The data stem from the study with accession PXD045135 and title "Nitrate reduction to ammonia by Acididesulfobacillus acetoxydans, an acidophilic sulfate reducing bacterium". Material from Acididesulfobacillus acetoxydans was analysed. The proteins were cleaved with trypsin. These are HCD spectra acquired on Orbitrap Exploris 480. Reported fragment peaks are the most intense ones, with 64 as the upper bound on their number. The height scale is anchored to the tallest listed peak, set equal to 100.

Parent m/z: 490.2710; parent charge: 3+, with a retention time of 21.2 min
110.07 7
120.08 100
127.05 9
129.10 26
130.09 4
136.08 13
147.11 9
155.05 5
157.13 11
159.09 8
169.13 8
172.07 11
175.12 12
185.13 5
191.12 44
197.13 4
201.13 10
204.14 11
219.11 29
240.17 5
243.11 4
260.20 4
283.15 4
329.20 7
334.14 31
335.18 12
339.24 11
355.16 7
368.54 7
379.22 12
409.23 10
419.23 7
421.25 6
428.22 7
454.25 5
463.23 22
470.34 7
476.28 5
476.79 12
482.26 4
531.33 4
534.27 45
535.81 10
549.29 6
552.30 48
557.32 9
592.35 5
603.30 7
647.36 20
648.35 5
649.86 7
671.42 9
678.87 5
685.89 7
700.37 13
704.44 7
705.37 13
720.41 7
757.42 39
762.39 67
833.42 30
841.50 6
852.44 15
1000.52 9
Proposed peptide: LAGNLGWPEEKVR
How sure: very likely
Modified residues: none
Chemical formula: C66H105N19O19
Monoisotopic mass: 1467.7834 Da
Cleavages seen: 5 of 12
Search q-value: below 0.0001
Protein: Protein MutL (DEACI_0130, A0A8S0WKN9)
Location: 311-323
Protein's organism: Acididesulfobacillus acetoxydans
Neutral mass: 1467.791 Da
Assigned peaks:
mz,ion
157.13,a(2)
159.09,immonium W
175.12,y(1)
185.13,b(2)
379.22,y(6) 2+
531.33,y(4)
757.42,y(6)
1000.52,y(8)
Probable second peptide in the scan: FADIAGAMGK, charge 2, m/z 490.75; its peaks: y(1) 147.11, y(2) 204.14, b(2) 219.11, b(3) 334.14, y(5) 463.23, y(6) 534.27, y(7) 647.36, y(8) 762.39, y(9) 833.42